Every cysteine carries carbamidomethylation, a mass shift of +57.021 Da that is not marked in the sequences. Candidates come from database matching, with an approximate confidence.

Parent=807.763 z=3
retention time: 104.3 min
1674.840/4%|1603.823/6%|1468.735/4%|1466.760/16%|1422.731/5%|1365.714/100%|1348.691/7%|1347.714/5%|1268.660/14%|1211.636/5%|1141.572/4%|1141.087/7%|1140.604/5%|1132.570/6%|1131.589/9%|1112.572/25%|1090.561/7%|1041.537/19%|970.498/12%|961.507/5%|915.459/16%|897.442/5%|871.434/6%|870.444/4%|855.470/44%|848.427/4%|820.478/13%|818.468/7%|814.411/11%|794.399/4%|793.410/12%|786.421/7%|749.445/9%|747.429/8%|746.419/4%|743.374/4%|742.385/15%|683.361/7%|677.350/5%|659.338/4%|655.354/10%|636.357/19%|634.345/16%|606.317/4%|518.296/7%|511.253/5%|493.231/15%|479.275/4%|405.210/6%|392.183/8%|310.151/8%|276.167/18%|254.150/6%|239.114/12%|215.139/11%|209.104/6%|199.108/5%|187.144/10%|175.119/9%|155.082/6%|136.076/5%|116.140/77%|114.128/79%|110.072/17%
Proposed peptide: [Dimethyl]-LTLYDIAHTPGVAADLSHIETR - fairly high, 90%
Chemical formula: C108H173N29O34
Monoisotopic mass: 2420.2700 Da
Bond coverage: 17 of 21
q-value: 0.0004
From protein: Malate dehydrogenase, mitochondrial (Mdh2, P08249)
Residues: 53-74
Taxon: Mus musculus
Neutral mass: 2420.267 Da
Order not shown by the fragments: L1-D5
Peak identities:
1674.840/4% (?)|1603.823/6% (y15)|1468.735/4% (?)|1466.760/16% (y14)|1422.731/5% (?)|1365.714/100% (y13)|1348.691/7% (y13-NH3)|1347.714/5% (y13-H2O)|1268.660/14% (y12)|1211.636/5% (y11)|1141.572/4% (?)|1141.087/7% (?)|1140.604/5% (?)|1132.570/6% (?)|1131.589/9% (y21-H2O++)|1112.572/25% (y10)|1090.561/7% (?)|1041.537/19% (y9)|970.498/12% (y8)|961.507/5% (?)|915.459/16% (?)|897.442/5% (?)|871.434/6% (?)|870.444/4% (?)|855.470/44% (y7)|848.427/4% (?)|820.478/13% (?)|818.468/7% (b7)|814.411/11% (?)|794.399/4% (?)|793.410/12% (y15-H2O++)|786.421/7% (?)|749.445/9% (?)|747.429/8% (b6)|746.419/4% (?)|743.374/4% (?)|742.385/15% (y6)|683.361/7% (y13++)|677.350/5% (?)|659.338/4% (?)|655.354/10% (y5)|636.357/19% (?)|634.345/16% (b5)|606.317/4% (?)|518.296/7% (y4)|511.253/5% (internal PGVAAD)|493.231/15% (internal TLYD)|479.275/4% (?)|405.210/6% (y3)|392.183/8% (internal LYD)|310.151/8% (internal AHT)|276.167/18% (y2)|254.150/6% (internal PGV)|239.114/12% (internal HT)|215.139/11% (internal TL)|209.104/6% (internal AH)|199.108/5% (internal TP)|187.144/10% (internal TL-CO)|175.119/9% (y1)|155.082/6% (internal PG)|136.076/5% (immonium Y)|116.140/77% (?)|114.128/79% (a1)|110.072/17% (immonium H)

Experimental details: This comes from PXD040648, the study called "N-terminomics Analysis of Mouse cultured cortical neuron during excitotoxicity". The sample was sourced from Mus musculus. Proteolysis: trypsin. MS2 spectra: HCD, acquired on LTQ Orbitrap.